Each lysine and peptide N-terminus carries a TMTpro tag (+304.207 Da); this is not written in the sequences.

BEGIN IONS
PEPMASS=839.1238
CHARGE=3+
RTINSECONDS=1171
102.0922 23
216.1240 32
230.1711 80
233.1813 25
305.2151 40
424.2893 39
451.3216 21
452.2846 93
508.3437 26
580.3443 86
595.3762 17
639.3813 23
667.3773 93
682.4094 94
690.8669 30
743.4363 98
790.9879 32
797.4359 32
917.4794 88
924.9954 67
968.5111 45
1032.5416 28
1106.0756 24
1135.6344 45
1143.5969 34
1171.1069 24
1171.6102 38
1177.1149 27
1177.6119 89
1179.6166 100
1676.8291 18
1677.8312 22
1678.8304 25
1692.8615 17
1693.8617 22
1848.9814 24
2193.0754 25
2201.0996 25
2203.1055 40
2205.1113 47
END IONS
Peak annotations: [(682.4094, "y(4)"), (667.3773, "b(3)"), (452.2846, "b(1)"), (917.4794, "b(14)^2+"), (580.3443, "b(2)"), (924.9954, "y(15)^2+"), (968.5111, "y(16)^2+"), (1135.6344, "y(8)"), (305.2151, "tag ion"), (424.2893, "a(1)"), (797.4359, "y(5)"), (690.8669, "b(10)^2+"), (1032.5416, "y(17)^2+"), (508.3437, "y(2)"), (1848.9814, "y(15)"), (639.3813, "a(3)"), (451.3216, "y(1)"), (595.3762, "y(3)")]
Top hit: FQSPGTQSSRPIQDSSGK (secure, 99%)
Modifications: only the fixed ones; Chemical formula: C95[13C]14H177N27[15N]4O36; Calculated monoisotopic mass: 2514.3324 Da; Precursor error: +6.8 ppm; Matched intensity: 51%; Cleavages seen: 9 of 17; Species: Mus musculus; Order taken from the database: P4-R10, P11-Q13

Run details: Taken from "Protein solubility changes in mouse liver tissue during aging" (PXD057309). The sample comes from Mus musculus. The sample: run type: fraction series; material: liver; fraction: 48. Proteins were cut into peptides with trypsin. Recorded with HCD fragmentation (instrument: Orbitrap Exploris 480).